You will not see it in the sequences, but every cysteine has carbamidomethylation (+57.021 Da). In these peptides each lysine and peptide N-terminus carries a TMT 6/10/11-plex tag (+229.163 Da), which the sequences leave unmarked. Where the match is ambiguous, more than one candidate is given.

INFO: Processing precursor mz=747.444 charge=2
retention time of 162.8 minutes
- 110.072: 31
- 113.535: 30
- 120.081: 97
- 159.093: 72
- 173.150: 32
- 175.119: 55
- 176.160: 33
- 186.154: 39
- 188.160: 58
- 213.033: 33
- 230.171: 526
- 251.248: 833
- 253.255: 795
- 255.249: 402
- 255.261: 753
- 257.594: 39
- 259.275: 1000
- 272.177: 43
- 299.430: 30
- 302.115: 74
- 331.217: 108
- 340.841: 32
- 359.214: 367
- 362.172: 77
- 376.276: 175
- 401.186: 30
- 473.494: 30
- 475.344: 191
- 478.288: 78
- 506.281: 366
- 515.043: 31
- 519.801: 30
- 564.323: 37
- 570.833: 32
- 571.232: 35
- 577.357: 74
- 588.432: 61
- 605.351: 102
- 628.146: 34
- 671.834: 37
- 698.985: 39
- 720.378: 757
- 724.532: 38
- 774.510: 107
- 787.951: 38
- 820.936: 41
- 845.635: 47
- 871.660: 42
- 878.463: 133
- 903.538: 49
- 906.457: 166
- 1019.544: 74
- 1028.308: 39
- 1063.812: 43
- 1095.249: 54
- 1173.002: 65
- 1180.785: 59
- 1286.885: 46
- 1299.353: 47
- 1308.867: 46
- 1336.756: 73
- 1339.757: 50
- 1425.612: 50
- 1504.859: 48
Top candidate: EFVDWIVK
Confidence: 99%
PTMs: only the fixed ones
Molecular formula: C67[13C]8H114N12[15N]2O17
Theoretical neutral mass: 1492.8695 Da
Share of listed intensity explained: 39%
Observed mass: 1492.873 Da
Residues whose order the peaks leave open: none
What each peak is: {"b4": 720.38, "tag ion": 230.17, "b1": 359.21, "b2": 506.28, "y2": 475.34, "y1": 376.28, "b5": 906.46, "a5": 878.46, "a1": 331.22, "y4": 774.51, "b3": 605.35, "imm. F": 120.08, "a2": 478.29, "int FVD": 362.17, "a3": 577.36, "b6": 1019.54, "imm. W": 159.09, "y3": 588.43}

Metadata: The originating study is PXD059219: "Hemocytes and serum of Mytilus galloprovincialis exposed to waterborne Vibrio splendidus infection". Taxonomy: Mytilus galloprovincialis. enzyme=trypsin. MS instrument: LTQ Orbitrap Elite.